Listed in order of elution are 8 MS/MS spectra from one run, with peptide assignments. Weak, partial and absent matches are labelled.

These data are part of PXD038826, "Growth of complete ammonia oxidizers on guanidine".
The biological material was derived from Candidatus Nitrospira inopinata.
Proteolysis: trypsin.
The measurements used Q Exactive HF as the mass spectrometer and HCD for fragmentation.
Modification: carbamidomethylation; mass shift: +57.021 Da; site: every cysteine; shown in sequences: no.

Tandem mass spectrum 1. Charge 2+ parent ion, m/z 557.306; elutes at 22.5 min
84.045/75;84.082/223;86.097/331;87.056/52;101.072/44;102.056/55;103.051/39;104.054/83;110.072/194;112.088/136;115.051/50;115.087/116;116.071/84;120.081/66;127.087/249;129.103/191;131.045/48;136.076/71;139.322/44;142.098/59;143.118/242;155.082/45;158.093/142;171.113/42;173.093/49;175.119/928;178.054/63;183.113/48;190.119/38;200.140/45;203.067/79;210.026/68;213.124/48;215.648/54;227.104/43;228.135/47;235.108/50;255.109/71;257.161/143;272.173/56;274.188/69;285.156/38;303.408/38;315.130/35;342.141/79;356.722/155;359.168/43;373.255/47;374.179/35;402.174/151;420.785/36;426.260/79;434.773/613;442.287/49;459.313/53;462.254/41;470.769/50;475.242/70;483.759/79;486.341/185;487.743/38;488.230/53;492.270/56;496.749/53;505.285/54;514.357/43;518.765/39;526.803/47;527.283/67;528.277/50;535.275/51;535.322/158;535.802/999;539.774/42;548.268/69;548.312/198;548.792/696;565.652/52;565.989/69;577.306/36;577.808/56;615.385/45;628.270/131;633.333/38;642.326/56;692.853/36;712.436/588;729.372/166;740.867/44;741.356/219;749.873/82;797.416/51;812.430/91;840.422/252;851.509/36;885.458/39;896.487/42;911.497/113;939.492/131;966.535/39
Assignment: [Carbamyl]-SDRPELVVR (80%)
Peak annotations:
84.045: imm. E-H2O
86.097: imm. L/I
102.056: imm. E
103.051: a1
112.088: imm. R-NH3
131.045: b1
158.093: y1-NH3
175.119: y1
227.104: PE internal
257.161: y2-NH3
274.188: y2
356.722: y6 2+
373.255: y3
374.179: a3
402.174: b3
426.260: y7-NH3 2+
434.773: y7 2+
486.341: y4
548.792: precursor-NH3 2+
615.385: y5
628.270: b5
712.436: y6
741.356: b6
812.430: a7
840.422: b7
851.509: y7-NH3
911.497: a8
939.492: b8
966.535: y8-NH3

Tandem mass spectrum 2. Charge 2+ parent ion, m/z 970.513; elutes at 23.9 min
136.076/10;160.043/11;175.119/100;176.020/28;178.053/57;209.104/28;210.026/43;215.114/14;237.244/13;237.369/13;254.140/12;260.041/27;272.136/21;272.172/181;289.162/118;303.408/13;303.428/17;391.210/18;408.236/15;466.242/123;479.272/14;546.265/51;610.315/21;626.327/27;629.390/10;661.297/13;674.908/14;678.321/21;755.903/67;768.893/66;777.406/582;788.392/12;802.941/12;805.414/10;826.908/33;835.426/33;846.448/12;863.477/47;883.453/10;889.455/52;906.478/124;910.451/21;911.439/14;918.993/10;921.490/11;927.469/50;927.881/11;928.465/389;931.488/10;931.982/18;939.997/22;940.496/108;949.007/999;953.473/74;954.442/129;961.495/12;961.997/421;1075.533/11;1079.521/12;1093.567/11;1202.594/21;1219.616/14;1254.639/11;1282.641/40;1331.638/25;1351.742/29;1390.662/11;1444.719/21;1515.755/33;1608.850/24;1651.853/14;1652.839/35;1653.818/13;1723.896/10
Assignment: VK[Carbamyl]HALEQFRLEQENR (50%) or [Carbamyl]-VKHALEQFRLEQENR (40%)
The fragments leave the site open.
Peak annotations for the leading candidate:
175.119: y1
272.136: y2-NH3
289.162: y2
391.210: b3-NH3
408.236: b3
479.272: b4
546.265: y4
610.315: y9 2+
788.392: y6
826.908: y13-NH3 2+
835.426: y13 2+
883.453: b14 2+
927.469: y7-NH3
961.495: precursor-H2O 2+
961.997: precursor-NH3 2+
1202.594: y9-NH3
1219.616: y9
1331.638: y10-NH3
1444.719: y11-NH3
1515.755: y12-NH3
1651.853: b13

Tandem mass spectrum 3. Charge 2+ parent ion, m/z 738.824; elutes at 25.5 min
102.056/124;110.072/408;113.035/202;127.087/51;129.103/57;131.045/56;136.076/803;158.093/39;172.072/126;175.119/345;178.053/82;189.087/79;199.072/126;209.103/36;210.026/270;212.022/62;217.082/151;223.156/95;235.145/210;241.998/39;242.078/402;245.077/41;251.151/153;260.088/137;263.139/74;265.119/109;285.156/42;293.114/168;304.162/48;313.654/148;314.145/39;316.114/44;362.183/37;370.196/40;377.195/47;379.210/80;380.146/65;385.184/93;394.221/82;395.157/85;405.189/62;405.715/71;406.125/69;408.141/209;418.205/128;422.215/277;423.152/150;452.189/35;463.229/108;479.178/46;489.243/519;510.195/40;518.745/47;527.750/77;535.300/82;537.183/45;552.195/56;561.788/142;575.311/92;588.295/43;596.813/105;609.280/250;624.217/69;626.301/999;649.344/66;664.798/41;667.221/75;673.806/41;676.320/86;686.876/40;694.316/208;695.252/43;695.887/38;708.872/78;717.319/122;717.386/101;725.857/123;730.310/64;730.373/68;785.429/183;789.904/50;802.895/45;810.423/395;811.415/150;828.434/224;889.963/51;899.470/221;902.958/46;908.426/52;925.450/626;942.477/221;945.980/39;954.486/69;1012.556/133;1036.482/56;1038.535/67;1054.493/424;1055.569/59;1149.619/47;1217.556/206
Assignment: [Carbamyl]-SEYEDAIHANER (90%)
Peak annotations:
102.056: imm. E
110.072: imm. H
131.045: b1
136.076: imm. Y
158.093: y1-NH3
175.119: y1
209.103: HA internal
217.082: ED-CO internal
223.156: IH-CO internal
242.078: b2-H2O
245.077: ED internal
251.151: IH internal
260.088: b2
265.119: EY-CO internal
293.114: EY internal
304.162: y2
316.114: EDA internal
370.196: y6 2+
395.157: a3
405.715: y7 2+
408.141: YED internal
418.205: y3
423.152: b3
452.189: HANE internal
463.229: y8 2+
479.178: YEDA internal
489.243: y4
518.745: y9-H2O 2+
527.750: y9 2+
537.183: EYED internal
552.195: b4
609.280: y10 2+
626.301: y5
664.798: y11-H2O 2+
667.221: b5
673.806: y11 2+
730.310: precursor-NH3 2+
810.423: y7
908.426: y8-NH3
925.450: y8
1036.482: y9-H2O
1054.493: y9
1217.556: y10

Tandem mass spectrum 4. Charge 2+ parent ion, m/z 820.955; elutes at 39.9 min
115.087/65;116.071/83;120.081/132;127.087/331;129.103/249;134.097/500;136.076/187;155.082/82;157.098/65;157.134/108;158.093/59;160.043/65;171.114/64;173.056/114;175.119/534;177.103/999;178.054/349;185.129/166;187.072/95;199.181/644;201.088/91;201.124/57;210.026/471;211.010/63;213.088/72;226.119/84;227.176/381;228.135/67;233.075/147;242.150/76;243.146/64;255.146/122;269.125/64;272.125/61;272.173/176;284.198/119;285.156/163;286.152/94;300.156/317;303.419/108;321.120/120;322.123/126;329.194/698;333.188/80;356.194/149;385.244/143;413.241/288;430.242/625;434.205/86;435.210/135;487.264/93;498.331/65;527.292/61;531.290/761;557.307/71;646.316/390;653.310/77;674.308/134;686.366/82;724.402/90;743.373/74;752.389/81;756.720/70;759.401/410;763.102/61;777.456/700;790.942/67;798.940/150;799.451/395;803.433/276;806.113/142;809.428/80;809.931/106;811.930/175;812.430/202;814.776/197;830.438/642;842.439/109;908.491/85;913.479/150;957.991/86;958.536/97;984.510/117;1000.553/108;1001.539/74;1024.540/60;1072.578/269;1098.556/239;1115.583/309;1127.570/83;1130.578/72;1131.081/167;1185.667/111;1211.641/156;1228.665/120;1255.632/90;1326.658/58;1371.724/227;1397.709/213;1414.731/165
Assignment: LIGEINK[Carbamyl]ALDTPGRT (90%)
Peak annotations:
199.181: a2
227.176: b2
284.198: b3
300.156: IGE internal
333.188: y3
385.244: a4
413.241: b4
430.242: y4
531.290: y5
646.316: y6
759.401: y7
830.438: y8
984.510: y9-NH3
1001.539: y9
1098.556: y10-NH3
1115.583: y10
1228.665: y11
1397.709: y13-NH3
1414.731: y13

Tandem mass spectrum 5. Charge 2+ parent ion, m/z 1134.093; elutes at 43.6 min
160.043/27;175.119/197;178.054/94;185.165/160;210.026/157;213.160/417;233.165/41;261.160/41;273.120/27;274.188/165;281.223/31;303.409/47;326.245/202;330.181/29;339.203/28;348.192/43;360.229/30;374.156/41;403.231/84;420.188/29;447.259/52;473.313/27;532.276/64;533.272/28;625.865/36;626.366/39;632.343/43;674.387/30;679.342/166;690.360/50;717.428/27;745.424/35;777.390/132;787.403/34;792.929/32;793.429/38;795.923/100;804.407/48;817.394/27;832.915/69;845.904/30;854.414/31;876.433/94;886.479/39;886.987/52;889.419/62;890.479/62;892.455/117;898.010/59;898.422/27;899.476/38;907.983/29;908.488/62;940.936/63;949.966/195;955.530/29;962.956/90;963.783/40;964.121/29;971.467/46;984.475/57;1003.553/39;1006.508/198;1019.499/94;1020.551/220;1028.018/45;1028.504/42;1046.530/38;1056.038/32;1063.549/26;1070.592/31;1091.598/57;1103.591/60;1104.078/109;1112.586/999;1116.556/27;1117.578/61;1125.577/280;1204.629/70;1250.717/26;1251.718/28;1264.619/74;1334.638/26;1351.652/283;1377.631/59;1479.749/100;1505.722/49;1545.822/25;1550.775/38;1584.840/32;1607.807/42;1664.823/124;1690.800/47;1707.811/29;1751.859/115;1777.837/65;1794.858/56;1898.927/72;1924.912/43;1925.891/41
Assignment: unknown

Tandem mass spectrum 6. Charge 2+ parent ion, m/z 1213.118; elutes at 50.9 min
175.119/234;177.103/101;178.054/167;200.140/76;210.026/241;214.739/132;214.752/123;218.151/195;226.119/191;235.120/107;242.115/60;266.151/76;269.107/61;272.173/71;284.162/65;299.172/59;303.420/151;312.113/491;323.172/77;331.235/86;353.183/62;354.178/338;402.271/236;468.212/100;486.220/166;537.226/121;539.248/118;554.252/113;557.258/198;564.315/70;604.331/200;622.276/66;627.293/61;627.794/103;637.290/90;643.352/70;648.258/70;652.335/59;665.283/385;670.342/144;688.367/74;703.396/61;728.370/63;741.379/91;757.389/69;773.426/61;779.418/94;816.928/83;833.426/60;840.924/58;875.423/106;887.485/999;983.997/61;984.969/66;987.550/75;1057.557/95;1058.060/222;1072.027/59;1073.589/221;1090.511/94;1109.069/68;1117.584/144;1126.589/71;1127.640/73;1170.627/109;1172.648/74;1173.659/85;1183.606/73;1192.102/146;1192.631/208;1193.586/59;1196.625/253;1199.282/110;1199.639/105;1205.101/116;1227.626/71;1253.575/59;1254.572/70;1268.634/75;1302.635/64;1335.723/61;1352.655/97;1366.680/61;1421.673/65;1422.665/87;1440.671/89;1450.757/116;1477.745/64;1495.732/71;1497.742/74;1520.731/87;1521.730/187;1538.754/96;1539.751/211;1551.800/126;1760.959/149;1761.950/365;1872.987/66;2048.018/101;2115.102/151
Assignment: [Carbamyl]-MHPQQPITNYVSVPSVSDAIAK (75%)
Peak annotations:
200.140: y2-H2O
218.151: y2
266.151: SVP-H2O internal
284.162: SVP internal
312.113: b2
331.235: y3
354.178: PQQ internal
402.271: y4
486.220: PSVSD internal
537.226: b4
557.258: PSVSDA internal
564.315: PQQPI internal
604.331: y6
637.290: a5
648.258: b5-NH3
665.283: b5
688.367: PITNYV internal
703.396: y7
875.423: b7
887.485: y9
1057.557: y20 2+
1058.060: y20 2+ iso1
1073.589: y11
1090.511: b9
1117.584: y21-NH3 2+
1172.648: y12
1173.659: y12 iso1
1253.575: b10
1254.572: b10 iso1
1335.723: y13
1352.655: b11
1421.673: b12-H2O
1422.665: b12-NH3
1520.731: b13-H2O
1521.730: b13-NH3
1538.754: b13
1760.959: y17

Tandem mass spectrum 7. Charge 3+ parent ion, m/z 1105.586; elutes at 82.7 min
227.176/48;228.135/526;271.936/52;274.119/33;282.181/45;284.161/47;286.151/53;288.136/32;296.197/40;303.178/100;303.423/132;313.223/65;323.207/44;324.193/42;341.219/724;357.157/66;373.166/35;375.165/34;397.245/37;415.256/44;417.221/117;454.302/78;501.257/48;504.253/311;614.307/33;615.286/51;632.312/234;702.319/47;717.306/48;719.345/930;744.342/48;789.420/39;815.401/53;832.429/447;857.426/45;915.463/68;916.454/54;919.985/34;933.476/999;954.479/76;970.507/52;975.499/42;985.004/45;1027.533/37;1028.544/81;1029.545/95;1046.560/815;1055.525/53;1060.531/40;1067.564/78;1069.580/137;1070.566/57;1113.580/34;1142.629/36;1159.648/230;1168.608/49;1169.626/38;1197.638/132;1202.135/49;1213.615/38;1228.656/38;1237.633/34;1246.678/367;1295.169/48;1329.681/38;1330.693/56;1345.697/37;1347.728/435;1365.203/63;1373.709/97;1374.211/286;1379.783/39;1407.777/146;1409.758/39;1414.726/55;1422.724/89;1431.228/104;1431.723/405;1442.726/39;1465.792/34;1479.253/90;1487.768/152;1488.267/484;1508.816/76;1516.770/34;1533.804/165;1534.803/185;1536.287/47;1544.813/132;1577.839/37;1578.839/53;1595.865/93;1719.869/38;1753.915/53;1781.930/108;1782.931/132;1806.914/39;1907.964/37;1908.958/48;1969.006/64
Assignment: NLILN[Deamidated]GTWRQPITSWWTSLLTLSQSNQR (85%)
Peak annotations:
227.176: LI internal
228.135: b2
274.119: SW internal
286.151: y2-NH3
288.136: TW internal
303.178: y2
313.223: a3
323.207: b3-H2O
324.193: b3-NH3
341.219: b3
357.157: TSW-H2O internal
373.166: WW internal
375.165: TSW internal
415.256: TSLL internal
417.221: y3
454.302: b4
501.257: GTWR internal
504.253: y4
614.307: y5-H2O
615.286: y5-NH3
632.312: y5
702.319: y6-NH3
719.345: y6
789.420: b14-H2O 2+
815.401: y7-NH3
832.429: y7
915.463: y8-H2O
916.454: y8-NH3
933.476: y8
954.479: y16 2+
975.499: b16-H2O 2+
1028.544: y9-H2O
1029.545: y9-H2O iso1
1046.560: y9
1067.564: y27 3+
1069.580: b9
1159.648: y10
1197.638: b10
1228.656: y11-H2O
1246.678: y11
1330.693: y12-NH3
1347.728: y12
1365.203: y23-NH3 2+
1373.709: y23 2+
1374.211: y23 2+ iso1
1379.783: a12
1407.777: b12
1431.228: y24 2+
1479.253: y25-NH3 2+
1487.768: y25 2+
1488.267: y25 2+ iso1
1508.816: b13
1516.770: y13-NH3
1533.804: y13
1534.803: y13 iso1
1577.839: b14-H2O
1578.839: b14-NH3
1595.865: b14
1719.869: y14
1781.930: b15
1782.931: b15 iso1
1806.914: y15
1907.964: y16
1908.958: y16 iso1

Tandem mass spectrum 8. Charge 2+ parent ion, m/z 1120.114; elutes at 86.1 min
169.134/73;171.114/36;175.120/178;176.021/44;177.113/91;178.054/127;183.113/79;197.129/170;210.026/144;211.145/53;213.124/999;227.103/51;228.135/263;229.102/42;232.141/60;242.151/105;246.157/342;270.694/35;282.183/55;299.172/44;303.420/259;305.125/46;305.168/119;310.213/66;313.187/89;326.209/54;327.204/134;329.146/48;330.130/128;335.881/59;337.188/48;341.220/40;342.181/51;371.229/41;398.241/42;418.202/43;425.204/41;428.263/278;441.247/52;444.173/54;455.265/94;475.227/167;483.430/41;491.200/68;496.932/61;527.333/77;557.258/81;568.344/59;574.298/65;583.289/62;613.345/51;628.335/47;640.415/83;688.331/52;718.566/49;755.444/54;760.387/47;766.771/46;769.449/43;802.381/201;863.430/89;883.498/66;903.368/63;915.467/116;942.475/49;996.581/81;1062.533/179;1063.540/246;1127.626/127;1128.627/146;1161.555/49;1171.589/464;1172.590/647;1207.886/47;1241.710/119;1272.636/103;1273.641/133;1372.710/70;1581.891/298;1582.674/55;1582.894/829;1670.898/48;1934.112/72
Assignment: LNVDDVPMLIMLQDIVPVGR as its M+2 isotope (99%)
Peak annotations:
175.120: y1
228.135: b2
232.141: y2
327.204: b3
425.204: b4-NH3
428.263: y4
527.333: y5
557.258: b5
640.415: y6
755.444: y7
883.498: y8
996.581: y9
1127.626: y10
1128.627: y10 iso1
1581.891: y14
1582.894: y14 iso1